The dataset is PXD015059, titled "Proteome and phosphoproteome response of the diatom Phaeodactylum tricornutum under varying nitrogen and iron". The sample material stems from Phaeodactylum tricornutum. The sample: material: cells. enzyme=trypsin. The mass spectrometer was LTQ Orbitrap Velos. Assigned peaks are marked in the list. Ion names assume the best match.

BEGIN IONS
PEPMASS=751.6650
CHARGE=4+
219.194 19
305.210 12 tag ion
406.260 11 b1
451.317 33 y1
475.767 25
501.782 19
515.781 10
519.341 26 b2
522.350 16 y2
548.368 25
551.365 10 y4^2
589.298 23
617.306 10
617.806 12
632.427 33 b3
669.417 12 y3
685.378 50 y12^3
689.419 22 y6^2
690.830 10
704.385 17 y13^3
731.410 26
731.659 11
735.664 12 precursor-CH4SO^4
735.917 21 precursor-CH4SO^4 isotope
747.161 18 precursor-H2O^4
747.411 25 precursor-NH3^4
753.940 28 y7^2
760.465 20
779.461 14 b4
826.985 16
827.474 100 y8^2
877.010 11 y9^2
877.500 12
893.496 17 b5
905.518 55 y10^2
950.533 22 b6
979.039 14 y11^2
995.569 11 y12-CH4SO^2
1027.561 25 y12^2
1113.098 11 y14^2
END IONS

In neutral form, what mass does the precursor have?
3002.631 Da [(m/z − 1.00728) × 4].

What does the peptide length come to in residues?
18 residues in total.

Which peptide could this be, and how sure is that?
#1 [iTRAQ8plex]-TIIM[Oxidation]NGPM[Oxidation]GVFEFEK[iTRAQ8plex]FAK[iTRAQ8plex]: almost certain